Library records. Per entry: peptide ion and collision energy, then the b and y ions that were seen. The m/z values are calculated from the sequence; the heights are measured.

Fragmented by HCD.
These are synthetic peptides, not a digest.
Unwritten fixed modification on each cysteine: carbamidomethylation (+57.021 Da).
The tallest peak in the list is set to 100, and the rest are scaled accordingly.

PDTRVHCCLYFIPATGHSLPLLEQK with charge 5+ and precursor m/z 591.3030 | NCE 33
147.11 11 y1
213.09 3 b2
275.17 15 y2
342.81 2 b8^3
353.69 1 b6^2
364.22 13 y6^2
380.51 1 b9^3
404.21 9 y3
433.70 6 b7^2
464.26 7 y13^3
470.24 2 b4
513.72 54 b8^2
517.30 14 y4
532.81 4 y9^2
569.30 3 b5
570.26 100 b9^2
611.84 12 y11^2
630.38 5 y5
647.36 12 y12^2
651.79 100 b10^2
695.89 88 y13^2
706.36 9 b6
725.32 45 b11^2
727.43 34 y6
752.43 2 y14^2
781.87 3 b12^2
840.52 4 y7
866.39 2 b7
927.55 7 y8
1064.61 2 y9
1121.63 2 y10
1139.51 2 b9
1222.68 1 y11
1302.57 2 b10

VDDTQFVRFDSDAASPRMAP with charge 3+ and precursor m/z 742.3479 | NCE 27
116.07 25 y1
187.11 11 y2
215.10 20 b2
330.13 14 b3
431.18 17 b4
559.24 15 b5
706.30 9 b6
710.84 69 y13^2
760.37 84 y14^2
833.90 100 y15^2
897.93 37 y16^2
948.46 21 y17^2
1005.97 47 y18^2
1063.48 37 y19^2

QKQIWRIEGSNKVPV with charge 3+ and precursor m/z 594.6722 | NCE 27
118.09 1 y1
215.14 100 y2
257.16 1 b2
314.21 4 y3
385.22 2 b3
498.30 1 b4
549.82 1 y10^2
642.86 5 y11^2
670.86 3 b11^2
699.40 4 y12^2
700.40 1 y7
734.90 15 b12^2
763.43 8 y13^2
784.44 40 b13^2
1082.61 1 b8

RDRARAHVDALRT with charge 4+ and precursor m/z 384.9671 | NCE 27
120.07 6 y1
214.62 10 b3^2
219.13 3 b5^3
230.65 1 y4^2
242.81 1 b6^3
272.14 16 b2
276.17 3 y2
288.16 1 y5^2
288.50 21 b7^3
321.52 14 b8^3
328.19 3 b5^2
337.70 4 y6^2
359.86 100 b9^3
363.71 5 b6^2
370.54 1 y10^3
383.54 24 b10^3
389.25 10 y3
406.22 5 y7^2
421.23 9 b11^3
422.58 31 y11^3
432.24 19 b7^2
441.74 1 y8^2
460.29 37 y4
460.92 1 y12^3
473.27 3 b12^3
481.77 2 b8^2
539.29 2 b9^2
555.31 5 y10^2
574.81 4 b10^2
575.31 39 y5
631.35 1 b11^2
674.38 5 y6
811.44 1 y7

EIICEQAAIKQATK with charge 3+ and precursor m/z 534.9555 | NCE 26
147.11 1 y1
243.13 8 b2
248.16 1 y2
288.18 1 y5^2
319.20 1 y3
344.72 1 y6^2
356.22 1 b3
380.24 1 y7^2
415.76 2 y8^2
447.26 1 y4
479.79 6 y9^2
544.31 22 y10^2
575.35 3 y5
624.32 100 y11^2
680.87 67 y12^2
688.44 2 y6
737.41 1 y13^2
759.47 2 y7
830.51 3 y8
958.57 2 y9
1087.61 2 y10

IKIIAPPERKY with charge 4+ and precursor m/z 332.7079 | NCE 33
182.08 3 y1
242.19 15 b2
310.18 3 y2
346.69 26 y5^2
355.27 12 b3
395.22 30 y6^2
466.28 8 y3
468.35 2 b4
539.39 1 b5
595.32 18 y4
692.37 100 y5
789.43 7 y6
860.46 3 y7

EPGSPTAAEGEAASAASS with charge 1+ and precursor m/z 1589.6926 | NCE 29
371.16 8 b4
493.23 15 y6
564.26 13 y7
569.26 8 b6
640.29 40 b7
711.33 73 b8
750.33 26 y9
840.37 82 b9
879.37 60 y10
897.39 36 b10
950.41 33 y11
1021.44 14 y12
1026.44 70 b11
1097.47 57 b12
1168.51 83 b13
1219.54 100 y14
1255.54 27 b14
1306.58 9 y15
1326.58 38 b15
1363.60 17 y16
1397.62 40 b16
1460.65 13 y17
1484.65 13 b17

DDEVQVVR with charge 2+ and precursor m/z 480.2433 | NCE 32
175.12 41 y1
231.06 100 b2
274.19 29 y2
360.10 62 b3
373.26 54 y3
459.17 7 b4
501.31 35 y4
600.38 21 y5
729.43 15 y6

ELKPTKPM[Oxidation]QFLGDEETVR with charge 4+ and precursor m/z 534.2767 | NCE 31
175.12 42 y1
188.12 5 y3^2
243.13 8 b2
274.19 29 y2
317.16 1 y5^2
371.23 6 b3
374.68 2 y6^2
375.24 100 y3
403.19 1 y7^2
471.26 3 b8^2
501.26 1 b13^3
504.28 87 y4
535.29 8 b9^2
569.33 4 b5
597.29 12 y10^2
608.82 27 b10^2
633.32 32 y5
665.37 7 b11^2
693.88 8 b12^2
697.42 3 b6
748.35 11 y6
751.39 23 b13^2
805.37 29 y7
815.91 3 b14^2
880.43 2 b15^2
1069.57 1 b9

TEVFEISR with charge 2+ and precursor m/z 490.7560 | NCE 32
175.12 7 y1
231.10 100 b2
262.15 7 y2
326.18 3 y5^2
330.17 10 b3
375.24 18 y3
375.71 1 y6^2
440.23 1 y7^2
477.23 1 b4
504.28 30 y4
606.28 1 b5
651.35 81 y5
719.36 1 b6
750.41 81 y6
879.46 5 y7